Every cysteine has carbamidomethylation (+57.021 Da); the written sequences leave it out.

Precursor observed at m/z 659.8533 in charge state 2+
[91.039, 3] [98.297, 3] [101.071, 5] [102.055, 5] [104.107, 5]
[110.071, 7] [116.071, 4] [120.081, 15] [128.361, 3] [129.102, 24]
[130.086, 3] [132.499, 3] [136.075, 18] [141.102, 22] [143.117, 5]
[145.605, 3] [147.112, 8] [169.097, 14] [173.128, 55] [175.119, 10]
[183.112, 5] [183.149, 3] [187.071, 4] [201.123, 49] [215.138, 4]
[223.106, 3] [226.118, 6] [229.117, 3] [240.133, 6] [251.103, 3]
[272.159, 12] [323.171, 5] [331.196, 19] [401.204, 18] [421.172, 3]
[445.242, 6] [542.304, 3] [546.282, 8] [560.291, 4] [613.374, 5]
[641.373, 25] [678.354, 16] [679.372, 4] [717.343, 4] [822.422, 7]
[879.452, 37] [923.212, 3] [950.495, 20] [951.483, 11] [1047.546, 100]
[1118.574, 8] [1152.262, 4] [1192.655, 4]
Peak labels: 129.102 y1-H2O; 130.086 y1-NH3; 136.075 Imm-Y; 141.102 internal AP-CO; 147.112 y1; 169.097 internal AP; 173.128 a2; 183.112 b2-H2O; 201.123 b2; 215.138 internal LT; 226.118 internal PAG; 240.133 internal APA; 272.159 b3; 331.196 y3; 445.242 y4; 546.282 y5; 822.422 y7; 879.452 y8; 950.495 y9; 1047.546 y10; 1118.574 y11
Likeliest peptide: SIAPAGYLTNPSK
How sure: very strong
Alternatives: none close
PTMs: none
Formula: C59H95N15O19
Cleavages seen: 9 of 12
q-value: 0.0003

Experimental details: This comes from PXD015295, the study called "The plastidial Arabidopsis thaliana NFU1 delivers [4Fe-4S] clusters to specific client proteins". Sample organism: Arabidopsis thaliana. Experimental condition: material: seedlings; time: 14 days; extract: anti-GFP co-immunoprecipitate. Proteolysis was carried out with trypsin. For these measurements the instrument was Q Exactive. Note that fragments of known charge are reported as if singly charged.